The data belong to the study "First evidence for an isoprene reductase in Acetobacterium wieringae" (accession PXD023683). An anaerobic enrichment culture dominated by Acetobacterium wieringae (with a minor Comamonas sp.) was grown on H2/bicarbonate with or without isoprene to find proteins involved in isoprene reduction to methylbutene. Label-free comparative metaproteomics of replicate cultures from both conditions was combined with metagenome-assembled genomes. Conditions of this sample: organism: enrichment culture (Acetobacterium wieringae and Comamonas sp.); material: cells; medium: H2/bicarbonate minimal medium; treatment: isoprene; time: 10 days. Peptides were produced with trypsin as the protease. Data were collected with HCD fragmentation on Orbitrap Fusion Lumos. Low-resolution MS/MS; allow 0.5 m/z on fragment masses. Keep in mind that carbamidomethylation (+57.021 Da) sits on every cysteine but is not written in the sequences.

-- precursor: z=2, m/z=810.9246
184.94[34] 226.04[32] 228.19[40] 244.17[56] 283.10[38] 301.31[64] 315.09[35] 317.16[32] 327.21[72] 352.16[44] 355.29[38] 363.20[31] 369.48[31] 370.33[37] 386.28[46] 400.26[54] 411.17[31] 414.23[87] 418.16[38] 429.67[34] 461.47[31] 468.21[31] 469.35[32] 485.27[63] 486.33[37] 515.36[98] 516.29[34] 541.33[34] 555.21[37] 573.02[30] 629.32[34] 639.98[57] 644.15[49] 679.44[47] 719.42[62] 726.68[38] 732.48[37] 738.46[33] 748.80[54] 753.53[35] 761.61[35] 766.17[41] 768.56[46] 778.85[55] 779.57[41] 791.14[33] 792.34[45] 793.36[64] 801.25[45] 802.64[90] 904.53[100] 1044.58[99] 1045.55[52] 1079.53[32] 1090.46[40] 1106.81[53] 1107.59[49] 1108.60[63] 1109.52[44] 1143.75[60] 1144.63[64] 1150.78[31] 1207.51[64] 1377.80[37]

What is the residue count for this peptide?
Its length is 17 residues.

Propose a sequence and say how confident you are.
#1 DKGIVGM[Oxidation]GGAGFPTAVK - 99%

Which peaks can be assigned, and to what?
228.19 [y2-H2O]; 244.17 [b2]; 301.31 [b3]; 317.16 [y3]; 414.23 [b4]; 515.36 [y5]; 516.29 [y5 isotope]; 719.42 [y7]; 753.53 [y16^2+]; 904.53 [y10]; 1108.60 [y12]; 1109.52 [y12 isotope]; 1207.51 [y13]; 1377.80 [y15]